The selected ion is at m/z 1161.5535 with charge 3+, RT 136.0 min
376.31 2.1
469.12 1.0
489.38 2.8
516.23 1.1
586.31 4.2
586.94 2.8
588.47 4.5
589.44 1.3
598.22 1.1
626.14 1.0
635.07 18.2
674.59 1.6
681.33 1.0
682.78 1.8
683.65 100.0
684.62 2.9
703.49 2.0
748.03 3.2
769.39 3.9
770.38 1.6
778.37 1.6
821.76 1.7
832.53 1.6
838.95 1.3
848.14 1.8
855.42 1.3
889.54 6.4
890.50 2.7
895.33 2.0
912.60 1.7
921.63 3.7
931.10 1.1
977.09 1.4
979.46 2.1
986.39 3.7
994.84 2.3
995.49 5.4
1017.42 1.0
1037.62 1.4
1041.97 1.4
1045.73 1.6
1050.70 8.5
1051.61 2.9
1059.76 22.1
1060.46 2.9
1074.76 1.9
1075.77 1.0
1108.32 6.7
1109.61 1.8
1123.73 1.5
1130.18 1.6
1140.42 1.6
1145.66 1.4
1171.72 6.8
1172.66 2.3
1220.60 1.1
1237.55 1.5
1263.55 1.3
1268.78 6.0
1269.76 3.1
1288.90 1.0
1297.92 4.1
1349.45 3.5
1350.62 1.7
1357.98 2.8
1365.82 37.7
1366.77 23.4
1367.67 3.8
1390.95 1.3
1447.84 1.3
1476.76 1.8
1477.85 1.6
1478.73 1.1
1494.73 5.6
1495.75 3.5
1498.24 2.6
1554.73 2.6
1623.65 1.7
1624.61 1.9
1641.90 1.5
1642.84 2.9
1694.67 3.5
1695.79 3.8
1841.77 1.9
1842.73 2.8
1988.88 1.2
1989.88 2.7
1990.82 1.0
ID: TAHNDTEPIEEEQEAFFEPPPGQGEDVLK[+229.1629] - 0.99
Modified residues: a TMT 6/10/11-plex tag on K29
Intensity explained: 73%
Bonds covered: 13 of 28
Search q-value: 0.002
Observed mass: 3481.639 Da
Residues whose order the peaks leave open: T1-E7, P8-I9, E10-Q13, E14-A15, P21-Q23, G24-E25
Annotation: 683.65 is y11(2+) or b12(2+); 1365.82 is y11; 1366.77 is y11 M+1; 1059.76 is b18(2+); 635.07 is y10(2+); 1050.70 is b18-18(2+) or y17-17(2+); 1171.72 is y9; 1108.32 is b19(2+); 889.54 is y6; 1268.78 is y10; 1494.73 is b13; 588.47 is y3; 586.31 is y9(2+); 1297.92 is b23(2+); 769.39 is b7; 1695.79 is b15 M+1; 1694.67 is b15; 1495.75 is b13 M+1; 1269.76 is y10 M+1; 489.38 is y2; 1357.98 is y22(2+); 890.50 is y6 M+1; 1172.66 is y9 M+1; 979.46 is b9; 376.31 is y1; 895.33 is y14(2+); 703.49 is y4; 770.38 is b7 M+1; 589.44 is y3 M+1; 1988.88 is b17

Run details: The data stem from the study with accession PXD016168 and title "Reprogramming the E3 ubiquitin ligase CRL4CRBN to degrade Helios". This one is from Homo sapiens. Experimental condition: run type: fraction series; strain: Jurkat; material: cells; health: T-cell acute lymphoblastic leukemia cell line; time: 4 hours; tmt channels: vehicle (DMSO) x3, ALV1 1 µM, ALV2 1 µM; fraction: 9. The sample was digested using trypsin. Acquisition: CID on Orbitrap Fusion Lumos. Low-resolution MS/MS; allow 0.5 m/z on fragment masses.